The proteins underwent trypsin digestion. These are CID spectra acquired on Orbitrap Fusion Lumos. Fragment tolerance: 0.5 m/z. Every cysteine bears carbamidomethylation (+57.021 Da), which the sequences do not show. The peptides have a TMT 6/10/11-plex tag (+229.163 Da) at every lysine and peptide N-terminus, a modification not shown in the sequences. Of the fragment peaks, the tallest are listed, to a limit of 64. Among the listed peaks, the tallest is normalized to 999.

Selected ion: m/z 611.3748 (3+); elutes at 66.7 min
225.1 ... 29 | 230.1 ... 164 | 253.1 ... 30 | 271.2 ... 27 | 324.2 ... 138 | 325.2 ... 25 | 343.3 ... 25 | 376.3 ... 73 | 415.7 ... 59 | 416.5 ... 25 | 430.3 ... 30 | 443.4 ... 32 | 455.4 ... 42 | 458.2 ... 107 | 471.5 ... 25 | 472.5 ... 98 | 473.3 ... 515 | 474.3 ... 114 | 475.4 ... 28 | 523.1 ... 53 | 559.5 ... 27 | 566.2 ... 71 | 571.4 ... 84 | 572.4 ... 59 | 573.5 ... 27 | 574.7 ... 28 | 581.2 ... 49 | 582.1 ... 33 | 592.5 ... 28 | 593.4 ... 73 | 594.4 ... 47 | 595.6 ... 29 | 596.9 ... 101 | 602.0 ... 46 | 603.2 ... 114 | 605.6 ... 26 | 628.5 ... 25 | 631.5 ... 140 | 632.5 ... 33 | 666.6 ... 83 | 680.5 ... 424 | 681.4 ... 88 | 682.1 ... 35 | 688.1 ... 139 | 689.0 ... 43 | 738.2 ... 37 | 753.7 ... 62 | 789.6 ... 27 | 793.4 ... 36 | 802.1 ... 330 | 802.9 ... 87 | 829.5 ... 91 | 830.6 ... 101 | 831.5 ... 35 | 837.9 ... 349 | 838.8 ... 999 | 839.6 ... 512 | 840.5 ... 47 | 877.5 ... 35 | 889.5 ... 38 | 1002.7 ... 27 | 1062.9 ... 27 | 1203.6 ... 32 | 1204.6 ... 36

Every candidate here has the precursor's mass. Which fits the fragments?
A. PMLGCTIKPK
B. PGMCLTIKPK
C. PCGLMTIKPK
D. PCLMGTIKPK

A; PMLGCTIKPK. b and y ion matches: 17 for A, 10 for B, 10 for C and 10 for D.

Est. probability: 99%
Ion assignments: 473.3 -> y2 | 680.5 -> b8^2+ | 631.5 -> y7^2+ | 688.1 -> y8^2+ | 474.3 -> y2 13C | 603.2 -> y6^2+ | 458.2 -> b2 | 830.6 -> y3 | 472.5 -> y4^2+ | 571.4 -> b3 | 376.3 -> y1 | 523.1 -> y5^2+ | 889.5 -> b6 | 831.5 -> y3 13C | 430.3 -> a2 | 1002.7 -> b7